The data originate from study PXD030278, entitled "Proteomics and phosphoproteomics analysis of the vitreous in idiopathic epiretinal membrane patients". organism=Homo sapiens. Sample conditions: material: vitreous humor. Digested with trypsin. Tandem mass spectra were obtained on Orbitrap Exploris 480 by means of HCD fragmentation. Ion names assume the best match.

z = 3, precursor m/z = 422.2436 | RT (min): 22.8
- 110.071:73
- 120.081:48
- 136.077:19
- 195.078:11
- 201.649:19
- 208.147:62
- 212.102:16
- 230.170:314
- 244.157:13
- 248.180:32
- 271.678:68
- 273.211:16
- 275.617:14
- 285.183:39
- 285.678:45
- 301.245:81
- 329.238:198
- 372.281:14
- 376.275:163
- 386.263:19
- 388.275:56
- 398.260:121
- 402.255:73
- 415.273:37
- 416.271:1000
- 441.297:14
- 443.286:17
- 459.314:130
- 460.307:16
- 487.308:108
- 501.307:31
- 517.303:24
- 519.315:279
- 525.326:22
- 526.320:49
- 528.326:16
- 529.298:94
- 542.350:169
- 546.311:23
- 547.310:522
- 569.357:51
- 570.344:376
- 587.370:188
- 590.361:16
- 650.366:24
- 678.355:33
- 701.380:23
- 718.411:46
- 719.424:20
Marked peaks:
- 376.275: y1
- 459.314: y2
- 587.370: y3
- 718.411: y4
- 329.238: b1
- 416.271: b2
- 547.310: b3
- 678.355: b4
- 569.357: y3-H2O
- 570.344: y3-NH3
- 285.183: y3-H2O²⁺
- 285.678: y3-NH3²⁺
- 701.380: y4-NH3
- 398.260: b2-H2O
- 529.298: b3-H2O
- 301.245: a1
- 388.275: a2
- 519.315: a3
- 212.102: QT[-18.0106] internal
- 230.170: cleaved tag
Best match: [+229.1629]-VSMMQT[-18.0106]K[+229.1629]
Confidence: highly likely
Also possible: none
Calculated monoisotopic mass: 1263.7085 Da
Precursor error: +0.4 ppm
Cleavages seen: 6 of 6
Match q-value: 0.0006
Protein: Heparin cofactor 2 (SERPIND1, P05546)
Position in protein: 323-329
Species: Homo sapiens